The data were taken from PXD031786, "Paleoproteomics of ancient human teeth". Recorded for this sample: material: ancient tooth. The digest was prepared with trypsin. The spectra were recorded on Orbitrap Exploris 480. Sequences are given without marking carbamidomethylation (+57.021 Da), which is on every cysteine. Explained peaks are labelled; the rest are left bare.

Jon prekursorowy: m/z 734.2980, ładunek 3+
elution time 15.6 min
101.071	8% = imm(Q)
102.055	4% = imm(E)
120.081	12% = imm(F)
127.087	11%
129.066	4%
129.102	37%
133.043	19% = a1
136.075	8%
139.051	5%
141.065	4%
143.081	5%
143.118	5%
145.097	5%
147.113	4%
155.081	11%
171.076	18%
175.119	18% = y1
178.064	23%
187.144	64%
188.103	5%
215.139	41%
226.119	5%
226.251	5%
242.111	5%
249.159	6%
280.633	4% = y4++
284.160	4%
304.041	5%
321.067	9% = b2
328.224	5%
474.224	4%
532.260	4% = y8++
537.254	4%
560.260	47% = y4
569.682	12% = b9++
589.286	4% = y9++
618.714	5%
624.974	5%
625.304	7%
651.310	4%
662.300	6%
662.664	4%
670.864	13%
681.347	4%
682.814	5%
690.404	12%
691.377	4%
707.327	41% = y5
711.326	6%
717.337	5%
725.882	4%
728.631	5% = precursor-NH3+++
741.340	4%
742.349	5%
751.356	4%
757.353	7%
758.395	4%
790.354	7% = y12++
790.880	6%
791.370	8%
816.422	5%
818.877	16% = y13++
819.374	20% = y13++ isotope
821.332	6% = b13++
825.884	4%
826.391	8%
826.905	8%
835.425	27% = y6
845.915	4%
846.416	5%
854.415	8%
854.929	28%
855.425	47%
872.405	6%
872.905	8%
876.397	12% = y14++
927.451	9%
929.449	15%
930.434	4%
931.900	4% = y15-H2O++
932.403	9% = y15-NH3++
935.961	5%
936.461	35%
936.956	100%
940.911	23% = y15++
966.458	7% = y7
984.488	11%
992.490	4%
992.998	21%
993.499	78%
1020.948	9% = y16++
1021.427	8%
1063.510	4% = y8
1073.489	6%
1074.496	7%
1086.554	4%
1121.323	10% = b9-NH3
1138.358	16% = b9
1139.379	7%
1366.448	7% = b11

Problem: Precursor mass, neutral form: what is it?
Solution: That works out to 2199.872 Da: (m/z − 1.00728) × 3.

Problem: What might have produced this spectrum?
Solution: CCEDGMRDNPMKFPCQR
Chance of being right: 0.99

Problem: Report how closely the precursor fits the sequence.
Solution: The calculated m/z is 734.2986, so the error is -0.9 ppm.